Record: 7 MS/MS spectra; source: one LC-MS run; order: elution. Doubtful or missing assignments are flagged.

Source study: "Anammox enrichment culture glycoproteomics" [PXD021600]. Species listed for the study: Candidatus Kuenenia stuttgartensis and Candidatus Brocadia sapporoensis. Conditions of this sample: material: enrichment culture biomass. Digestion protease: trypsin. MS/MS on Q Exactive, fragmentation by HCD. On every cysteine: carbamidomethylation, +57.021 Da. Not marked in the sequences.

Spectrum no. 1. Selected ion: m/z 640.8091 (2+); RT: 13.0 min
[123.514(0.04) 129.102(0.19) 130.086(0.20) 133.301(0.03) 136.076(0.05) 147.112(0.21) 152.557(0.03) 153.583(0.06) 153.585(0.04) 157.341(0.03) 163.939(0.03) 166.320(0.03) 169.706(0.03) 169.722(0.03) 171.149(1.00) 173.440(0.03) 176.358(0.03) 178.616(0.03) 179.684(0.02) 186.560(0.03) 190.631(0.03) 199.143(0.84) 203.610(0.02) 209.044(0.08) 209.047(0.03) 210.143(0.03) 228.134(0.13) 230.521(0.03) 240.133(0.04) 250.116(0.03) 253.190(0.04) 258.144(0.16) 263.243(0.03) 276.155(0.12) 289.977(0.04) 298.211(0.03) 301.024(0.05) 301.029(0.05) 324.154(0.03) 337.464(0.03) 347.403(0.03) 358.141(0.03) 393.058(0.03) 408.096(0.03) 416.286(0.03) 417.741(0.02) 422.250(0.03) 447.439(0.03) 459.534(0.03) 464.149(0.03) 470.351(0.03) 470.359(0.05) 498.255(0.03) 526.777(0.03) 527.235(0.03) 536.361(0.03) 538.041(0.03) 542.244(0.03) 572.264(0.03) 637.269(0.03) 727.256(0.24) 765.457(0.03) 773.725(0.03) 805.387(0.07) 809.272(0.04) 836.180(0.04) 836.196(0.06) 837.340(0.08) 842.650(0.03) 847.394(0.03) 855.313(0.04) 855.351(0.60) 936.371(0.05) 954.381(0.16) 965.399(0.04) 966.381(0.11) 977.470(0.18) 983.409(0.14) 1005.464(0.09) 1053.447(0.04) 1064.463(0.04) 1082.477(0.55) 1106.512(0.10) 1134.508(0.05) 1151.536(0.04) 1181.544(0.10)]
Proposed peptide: VVVQPMEAEEK, carrying a sodium ion in place of a proton (+21.982 Da) at an undetermined site, good
Neutral mass: 1279.604 Da
Peaks accounted for:
129.102	y(1)-H2O
130.086	y(1)-NH3
147.112	y(1)
171.149	a(2)
199.143	b(2)
228.134	VQ internal
258.144	y(2)-H2O
276.155	y(2)
298.211	b(3)
805.387	b(7)
837.340	y(7)-H2O
855.351	y(7)
965.399	y(8)-H2O
966.381	y(8)-NH3
977.470	a(9)
983.409	y(8)
1005.464	b(9)
1064.463	y(9)-H2O
1082.477	y(9)
1106.512	a(10)
1134.508	b(10)
1181.544	y(10)

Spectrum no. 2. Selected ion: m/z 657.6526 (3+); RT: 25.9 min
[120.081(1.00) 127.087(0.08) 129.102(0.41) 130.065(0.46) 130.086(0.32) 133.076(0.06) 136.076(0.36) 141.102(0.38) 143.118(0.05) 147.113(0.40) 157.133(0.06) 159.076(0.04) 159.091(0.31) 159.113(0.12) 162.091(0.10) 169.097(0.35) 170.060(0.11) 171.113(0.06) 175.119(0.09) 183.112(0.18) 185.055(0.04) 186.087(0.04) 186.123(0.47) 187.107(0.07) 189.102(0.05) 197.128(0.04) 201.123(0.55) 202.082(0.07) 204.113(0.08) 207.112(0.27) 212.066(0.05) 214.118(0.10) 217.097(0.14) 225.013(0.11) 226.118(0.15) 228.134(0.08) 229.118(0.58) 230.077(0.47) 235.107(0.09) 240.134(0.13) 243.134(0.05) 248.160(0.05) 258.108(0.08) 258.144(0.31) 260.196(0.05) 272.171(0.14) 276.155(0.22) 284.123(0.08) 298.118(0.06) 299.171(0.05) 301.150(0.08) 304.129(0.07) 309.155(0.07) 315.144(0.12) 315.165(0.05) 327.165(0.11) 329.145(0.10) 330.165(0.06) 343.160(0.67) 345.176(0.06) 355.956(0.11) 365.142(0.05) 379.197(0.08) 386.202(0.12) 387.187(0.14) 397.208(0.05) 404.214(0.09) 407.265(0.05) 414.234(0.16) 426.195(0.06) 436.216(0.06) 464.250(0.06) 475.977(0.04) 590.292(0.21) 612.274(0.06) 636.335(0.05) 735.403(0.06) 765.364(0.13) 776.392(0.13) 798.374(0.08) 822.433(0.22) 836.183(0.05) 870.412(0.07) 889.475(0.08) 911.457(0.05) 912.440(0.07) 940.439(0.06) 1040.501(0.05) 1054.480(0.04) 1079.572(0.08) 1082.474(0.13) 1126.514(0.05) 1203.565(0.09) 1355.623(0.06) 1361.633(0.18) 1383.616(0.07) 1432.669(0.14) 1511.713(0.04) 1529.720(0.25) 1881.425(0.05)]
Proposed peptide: IDNVPAGTYEISVWQEK and a sodium ion in place of a proton (+21.982 Da), position not fixed by the fragments, good
Neutral mass: 1969.936 Da
Peaks accounted for:
129.102	y(1)-H2O
130.086	y(1)-NH3
136.076	immonium Y
147.113	y(1)
159.091	immonium W
201.123	a(2)
226.118	PAG internal
229.118	b(2)
258.144	y(2)-H2O
276.155	y(2)
315.165	a(3)
327.165	PAGT internal
329.145	DNV internal
343.160	b(3)
386.202	y(3)-H2O
387.187	y(3)-NH3
404.214	y(3)
426.195	DNVP internal
590.292	y(4)
765.364	y(13)^2+
776.392	y(6)
889.475	y(7)
1040.501	y(8)
1054.480	a(10)
1082.474	b(10)
1203.565	y(9)
1361.633	y(11)
1432.669	y(12)
1511.713	y(13)-H2O
1529.720	y(13)

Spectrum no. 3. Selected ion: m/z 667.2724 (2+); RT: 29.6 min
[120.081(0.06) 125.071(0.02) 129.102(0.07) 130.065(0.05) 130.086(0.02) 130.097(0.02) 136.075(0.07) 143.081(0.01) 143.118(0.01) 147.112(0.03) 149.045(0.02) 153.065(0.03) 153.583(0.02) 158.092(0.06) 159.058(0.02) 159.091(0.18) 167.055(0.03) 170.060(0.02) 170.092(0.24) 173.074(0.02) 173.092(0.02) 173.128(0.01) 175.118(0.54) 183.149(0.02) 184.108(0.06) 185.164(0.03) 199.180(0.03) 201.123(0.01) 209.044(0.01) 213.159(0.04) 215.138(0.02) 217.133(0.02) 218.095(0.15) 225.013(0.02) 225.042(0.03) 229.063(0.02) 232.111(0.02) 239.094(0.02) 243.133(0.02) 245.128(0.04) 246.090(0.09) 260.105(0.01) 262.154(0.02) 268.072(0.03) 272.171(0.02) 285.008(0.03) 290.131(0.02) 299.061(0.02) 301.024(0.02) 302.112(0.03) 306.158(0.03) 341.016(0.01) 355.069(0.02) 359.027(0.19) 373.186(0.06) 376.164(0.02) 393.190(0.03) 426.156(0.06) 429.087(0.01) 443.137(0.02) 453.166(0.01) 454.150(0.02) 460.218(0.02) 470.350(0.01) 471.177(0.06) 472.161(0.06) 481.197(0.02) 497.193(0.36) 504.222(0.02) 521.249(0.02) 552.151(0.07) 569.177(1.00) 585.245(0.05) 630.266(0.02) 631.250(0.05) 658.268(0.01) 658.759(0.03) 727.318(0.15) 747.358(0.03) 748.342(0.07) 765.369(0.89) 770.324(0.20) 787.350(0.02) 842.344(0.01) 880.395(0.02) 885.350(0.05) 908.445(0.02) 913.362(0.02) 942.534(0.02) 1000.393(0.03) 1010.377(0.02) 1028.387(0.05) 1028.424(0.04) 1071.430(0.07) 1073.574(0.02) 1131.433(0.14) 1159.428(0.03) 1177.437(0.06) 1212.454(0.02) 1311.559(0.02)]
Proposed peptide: not identified
Neutral mass: 1332.530 Da

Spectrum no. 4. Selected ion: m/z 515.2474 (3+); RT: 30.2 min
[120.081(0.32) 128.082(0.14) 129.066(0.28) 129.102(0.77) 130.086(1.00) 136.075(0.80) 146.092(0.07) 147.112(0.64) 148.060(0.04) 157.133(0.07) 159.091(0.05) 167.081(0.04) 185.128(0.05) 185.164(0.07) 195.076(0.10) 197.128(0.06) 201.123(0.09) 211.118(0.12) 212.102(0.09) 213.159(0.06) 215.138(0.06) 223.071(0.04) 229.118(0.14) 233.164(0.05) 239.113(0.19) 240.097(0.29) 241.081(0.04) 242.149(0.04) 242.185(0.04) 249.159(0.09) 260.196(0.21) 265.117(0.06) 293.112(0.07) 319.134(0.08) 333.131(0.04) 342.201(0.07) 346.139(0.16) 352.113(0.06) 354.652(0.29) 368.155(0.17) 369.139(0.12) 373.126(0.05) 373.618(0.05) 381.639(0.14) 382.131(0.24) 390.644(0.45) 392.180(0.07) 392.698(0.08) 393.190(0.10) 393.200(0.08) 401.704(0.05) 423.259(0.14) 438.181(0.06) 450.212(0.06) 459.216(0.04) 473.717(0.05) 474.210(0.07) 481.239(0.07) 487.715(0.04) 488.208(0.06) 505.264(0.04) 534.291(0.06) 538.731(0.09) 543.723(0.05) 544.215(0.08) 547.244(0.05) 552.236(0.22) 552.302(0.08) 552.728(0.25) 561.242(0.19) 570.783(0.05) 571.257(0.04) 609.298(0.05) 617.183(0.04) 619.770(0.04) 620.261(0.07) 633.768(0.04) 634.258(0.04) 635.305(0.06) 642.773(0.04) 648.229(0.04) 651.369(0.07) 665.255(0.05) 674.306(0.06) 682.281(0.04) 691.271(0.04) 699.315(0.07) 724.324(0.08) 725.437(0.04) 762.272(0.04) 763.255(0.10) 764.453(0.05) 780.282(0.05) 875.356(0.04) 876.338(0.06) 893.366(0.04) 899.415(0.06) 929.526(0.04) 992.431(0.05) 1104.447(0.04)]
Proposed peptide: QQELQDLVEYLK with a calcium ion in place of two protons (+37.947 Da) (unlocalised), good
Neutral mass: 1542.720 Da
Peaks accounted for:
129.102	y(1)-H2O
130.086	y(1)-NH3
136.075	immonium Y
147.112	y(1)
239.113	b(2)-H2O
240.097	b(2)-NH3
242.185	y(2)-H2O
260.196	y(2)
342.201	LVE internal
392.180	VEY internal
423.259	y(3)
505.264	LVEY internal
534.291	y(4)-H2O
552.302	y(4)
635.305	y(10)-H2O^2+
648.229	b(5)-NH3
651.369	y(5)
665.255	b(5)
762.272	b(6)-H2O
763.255	b(6)-NH3
764.453	y(6)
780.282	b(6)
875.356	b(7)-H2O
876.338	b(7)-NH3
893.366	b(7)
992.431	b(8)
1104.447	b(9)-NH3

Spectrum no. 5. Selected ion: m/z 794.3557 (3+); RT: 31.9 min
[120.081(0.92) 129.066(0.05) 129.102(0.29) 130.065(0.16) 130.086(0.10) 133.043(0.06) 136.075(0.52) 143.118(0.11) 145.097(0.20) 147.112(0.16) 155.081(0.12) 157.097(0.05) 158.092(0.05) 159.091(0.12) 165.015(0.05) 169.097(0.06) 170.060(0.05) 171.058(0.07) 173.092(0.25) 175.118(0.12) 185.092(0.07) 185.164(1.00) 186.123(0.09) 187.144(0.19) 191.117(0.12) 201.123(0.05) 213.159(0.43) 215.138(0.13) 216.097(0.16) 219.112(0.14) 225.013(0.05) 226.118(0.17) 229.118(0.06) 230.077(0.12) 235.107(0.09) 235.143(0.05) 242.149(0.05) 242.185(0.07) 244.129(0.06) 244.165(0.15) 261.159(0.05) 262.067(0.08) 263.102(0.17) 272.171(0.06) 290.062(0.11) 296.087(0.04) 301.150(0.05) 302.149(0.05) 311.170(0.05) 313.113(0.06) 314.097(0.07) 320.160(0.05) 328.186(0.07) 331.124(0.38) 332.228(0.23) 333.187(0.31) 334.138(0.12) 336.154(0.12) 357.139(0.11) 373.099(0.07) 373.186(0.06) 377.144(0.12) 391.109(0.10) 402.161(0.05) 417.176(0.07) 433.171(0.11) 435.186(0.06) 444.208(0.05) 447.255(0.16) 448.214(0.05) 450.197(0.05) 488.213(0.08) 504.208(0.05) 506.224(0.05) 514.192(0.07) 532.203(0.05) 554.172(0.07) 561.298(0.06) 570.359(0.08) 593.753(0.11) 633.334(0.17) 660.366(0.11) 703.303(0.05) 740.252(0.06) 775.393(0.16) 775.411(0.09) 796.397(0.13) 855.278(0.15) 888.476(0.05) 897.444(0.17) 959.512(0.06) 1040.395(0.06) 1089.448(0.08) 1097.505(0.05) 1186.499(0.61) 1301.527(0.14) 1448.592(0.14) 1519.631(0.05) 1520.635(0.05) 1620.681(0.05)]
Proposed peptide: unidentified
Neutral mass: 2380.045 Da

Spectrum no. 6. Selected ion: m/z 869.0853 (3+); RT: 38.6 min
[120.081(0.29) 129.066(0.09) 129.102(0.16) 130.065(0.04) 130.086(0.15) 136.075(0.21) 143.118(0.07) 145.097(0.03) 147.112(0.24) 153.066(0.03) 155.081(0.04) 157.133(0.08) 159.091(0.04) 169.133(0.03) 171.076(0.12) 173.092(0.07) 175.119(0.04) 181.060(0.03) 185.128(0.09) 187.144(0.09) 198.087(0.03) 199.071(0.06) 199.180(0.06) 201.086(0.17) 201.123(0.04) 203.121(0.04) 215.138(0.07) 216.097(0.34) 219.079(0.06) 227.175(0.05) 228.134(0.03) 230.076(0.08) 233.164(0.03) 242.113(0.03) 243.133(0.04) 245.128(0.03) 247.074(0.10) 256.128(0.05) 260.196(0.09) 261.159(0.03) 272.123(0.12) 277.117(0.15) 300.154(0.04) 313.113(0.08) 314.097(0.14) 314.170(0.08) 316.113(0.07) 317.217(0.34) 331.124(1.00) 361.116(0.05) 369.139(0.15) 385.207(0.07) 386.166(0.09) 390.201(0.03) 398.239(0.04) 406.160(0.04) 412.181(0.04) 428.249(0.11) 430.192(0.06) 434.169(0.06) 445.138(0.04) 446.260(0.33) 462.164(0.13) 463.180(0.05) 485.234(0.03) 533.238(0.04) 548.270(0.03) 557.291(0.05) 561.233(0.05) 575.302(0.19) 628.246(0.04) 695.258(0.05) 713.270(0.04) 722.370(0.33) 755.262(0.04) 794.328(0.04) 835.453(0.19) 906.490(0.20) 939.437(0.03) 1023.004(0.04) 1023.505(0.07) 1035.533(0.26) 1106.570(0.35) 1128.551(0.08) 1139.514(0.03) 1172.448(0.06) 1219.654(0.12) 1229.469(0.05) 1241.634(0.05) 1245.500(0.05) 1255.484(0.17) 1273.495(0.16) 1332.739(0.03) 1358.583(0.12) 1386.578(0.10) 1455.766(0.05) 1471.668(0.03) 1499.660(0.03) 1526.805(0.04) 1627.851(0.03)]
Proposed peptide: unidentified
Neutral mass: 2604.234 Da

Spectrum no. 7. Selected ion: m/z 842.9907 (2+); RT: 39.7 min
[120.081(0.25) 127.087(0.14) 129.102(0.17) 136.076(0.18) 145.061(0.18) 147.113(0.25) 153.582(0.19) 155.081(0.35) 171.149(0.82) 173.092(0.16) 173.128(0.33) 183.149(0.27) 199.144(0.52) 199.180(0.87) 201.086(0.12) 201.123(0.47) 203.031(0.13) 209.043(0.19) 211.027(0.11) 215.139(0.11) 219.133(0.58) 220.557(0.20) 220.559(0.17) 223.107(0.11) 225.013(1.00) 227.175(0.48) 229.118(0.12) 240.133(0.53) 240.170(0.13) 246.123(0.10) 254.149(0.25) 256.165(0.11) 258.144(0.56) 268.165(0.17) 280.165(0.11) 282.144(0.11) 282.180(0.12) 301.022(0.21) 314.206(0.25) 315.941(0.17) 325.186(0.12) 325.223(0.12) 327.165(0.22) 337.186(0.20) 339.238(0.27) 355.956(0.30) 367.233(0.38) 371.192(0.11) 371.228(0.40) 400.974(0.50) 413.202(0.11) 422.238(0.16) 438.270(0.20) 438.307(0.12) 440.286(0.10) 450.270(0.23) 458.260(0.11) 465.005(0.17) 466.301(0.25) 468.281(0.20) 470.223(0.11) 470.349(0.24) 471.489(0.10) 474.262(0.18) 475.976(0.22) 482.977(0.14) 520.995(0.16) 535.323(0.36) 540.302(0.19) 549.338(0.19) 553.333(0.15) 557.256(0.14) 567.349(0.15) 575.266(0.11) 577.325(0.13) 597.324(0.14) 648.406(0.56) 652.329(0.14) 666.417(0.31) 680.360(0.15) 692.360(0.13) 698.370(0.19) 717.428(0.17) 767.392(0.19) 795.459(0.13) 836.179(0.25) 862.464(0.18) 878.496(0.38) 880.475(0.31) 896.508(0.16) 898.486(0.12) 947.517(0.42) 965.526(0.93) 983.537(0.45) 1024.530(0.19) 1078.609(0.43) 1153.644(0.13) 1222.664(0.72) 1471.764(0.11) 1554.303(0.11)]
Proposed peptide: VVGPLSIETSIGSLLLS, firm
Modified residues: none
Precursor mass error: +0.6 ppm
Bonds covered: 10 of 16
Neutral mass: 1683.967 Da
Peptide ends: one end was not made by the enzyme
Peaks accounted for:
171.149	a(2)
199.144	b(2)
201.123	y(2)-H2O
219.133	y(2)
240.133	SIG-H2O internal
254.149	VGP internal
256.165	b(3)
258.144	SIG internal
268.165	GPL internal
314.206	y(3)-H2O
367.233	VGPL internal
371.228	IGSL internal
438.307	a(5)
466.301	b(5)
535.323	b(6)-H2O
540.302	PLSIE internal
553.333	b(6)
648.406	b(7)-H2O
666.417	b(7)
795.459	b(8)
878.496	b(9)-H2O
896.508	b(9)
965.526	b(10)-H2O
983.537	b(10)
1078.609	b(11)-H2O
1153.644	b(12)
1222.664	b(13)-H2O